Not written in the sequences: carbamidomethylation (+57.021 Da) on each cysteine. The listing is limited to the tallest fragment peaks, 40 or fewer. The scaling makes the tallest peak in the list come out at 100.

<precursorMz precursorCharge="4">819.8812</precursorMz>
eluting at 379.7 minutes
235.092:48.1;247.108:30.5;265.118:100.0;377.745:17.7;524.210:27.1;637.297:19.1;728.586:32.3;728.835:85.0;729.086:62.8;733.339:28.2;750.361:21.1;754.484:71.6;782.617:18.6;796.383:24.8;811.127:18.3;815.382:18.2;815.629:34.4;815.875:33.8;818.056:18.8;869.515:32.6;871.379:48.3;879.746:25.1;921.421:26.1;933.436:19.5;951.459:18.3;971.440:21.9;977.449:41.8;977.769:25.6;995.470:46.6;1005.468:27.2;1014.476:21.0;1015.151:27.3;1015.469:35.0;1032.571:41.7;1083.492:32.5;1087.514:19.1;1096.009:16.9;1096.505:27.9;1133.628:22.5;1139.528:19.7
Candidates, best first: {"EYWENLRPATGRPECPAYSKPSSHDITD": "probable, 90%"}
Formula: C142H210N40O48S | Calculated mass: 3275.4942 Da | From protein: Hcy-binding domain-containing protein (TRIADDRAFT_63717, B3RR63) | Location: 341-368 | Precursor neutral mass: 3275.496 Da
What each peak is: 235.092 [y2], 265.118 [a2], 524.210 [int PSSHD], 637.297 [int PSSHDI], 815.382 [p-H2O++++], 815.629 [p-NH3++++], 815.875 [p-NH3++++ iso1], 871.379 [y8], 921.421 [b15-H2O++], 933.436 [y25+++], 971.440 [y17-H2O++], 995.470 [y26+++], 1005.468 [b17-H2O++], 1014.476 [b17++], 1096.009 [b18++], 1096.505 [b18++ iso1], 1139.528 [b19++]

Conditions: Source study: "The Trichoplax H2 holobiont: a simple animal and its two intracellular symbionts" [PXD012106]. Sampled organism(s): Trichoplax sp. H2. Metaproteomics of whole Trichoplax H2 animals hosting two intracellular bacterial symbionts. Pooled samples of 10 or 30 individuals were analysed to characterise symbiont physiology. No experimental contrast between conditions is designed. Sample details: material: whole animals. The proteins had been digested by trypsin. The measurements used Q Exactive as the mass spectrometer and HCD for fragmentation.